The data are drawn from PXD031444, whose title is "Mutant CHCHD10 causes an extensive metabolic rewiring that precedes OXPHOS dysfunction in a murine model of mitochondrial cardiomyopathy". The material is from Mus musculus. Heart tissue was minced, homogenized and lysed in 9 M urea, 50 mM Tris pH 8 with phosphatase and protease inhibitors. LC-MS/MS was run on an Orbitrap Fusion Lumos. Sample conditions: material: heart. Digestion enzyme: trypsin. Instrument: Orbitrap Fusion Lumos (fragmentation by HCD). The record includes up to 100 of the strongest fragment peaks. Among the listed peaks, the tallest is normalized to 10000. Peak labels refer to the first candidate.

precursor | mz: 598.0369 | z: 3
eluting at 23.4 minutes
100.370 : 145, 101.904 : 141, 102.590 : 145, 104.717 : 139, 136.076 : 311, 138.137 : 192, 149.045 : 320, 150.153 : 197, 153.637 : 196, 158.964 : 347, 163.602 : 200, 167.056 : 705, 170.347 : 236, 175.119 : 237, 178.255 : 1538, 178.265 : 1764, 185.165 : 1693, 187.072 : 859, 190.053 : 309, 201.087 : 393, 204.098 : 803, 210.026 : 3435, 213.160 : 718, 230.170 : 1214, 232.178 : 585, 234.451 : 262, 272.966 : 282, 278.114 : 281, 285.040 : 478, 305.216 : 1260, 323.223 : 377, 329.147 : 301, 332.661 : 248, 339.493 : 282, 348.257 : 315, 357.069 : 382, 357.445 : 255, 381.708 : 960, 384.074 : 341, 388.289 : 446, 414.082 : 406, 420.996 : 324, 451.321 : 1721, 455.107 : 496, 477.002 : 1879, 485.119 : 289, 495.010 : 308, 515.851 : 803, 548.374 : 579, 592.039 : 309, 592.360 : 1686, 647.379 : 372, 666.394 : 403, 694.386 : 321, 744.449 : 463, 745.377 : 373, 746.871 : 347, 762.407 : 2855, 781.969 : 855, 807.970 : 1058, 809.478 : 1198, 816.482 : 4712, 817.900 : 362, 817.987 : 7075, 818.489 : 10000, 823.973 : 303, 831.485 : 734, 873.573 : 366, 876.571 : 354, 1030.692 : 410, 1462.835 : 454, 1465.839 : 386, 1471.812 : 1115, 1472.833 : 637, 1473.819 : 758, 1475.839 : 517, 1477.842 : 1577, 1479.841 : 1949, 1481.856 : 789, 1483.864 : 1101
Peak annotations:
305.216  tag ion
381.708  b(4)^2+
451.321  y(1)
515.851  y(3)^2+
592.360  p-NH3^3+
647.379  b(3)
666.394  y(6)^2+
745.377  b(4)-NH3
762.407  b(4)
1030.692  y(3)
ID: [TMTpro]-RGEDFK[TMTpro]K[TMTpro] - fairly confident, 85%; something unlisted - doubtful, 15%
Mods: a TMTpro tag on the N-terminus, a TMTpro tag on K6 and a TMTpro tag on K7; Calculated mass: 1791.0825 Da; Precursor mass error: +3.6 ppm; Bond coverage: 4 of 6; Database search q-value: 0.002; Organism: Mus musculus; Neutral mass: 1791.089 Da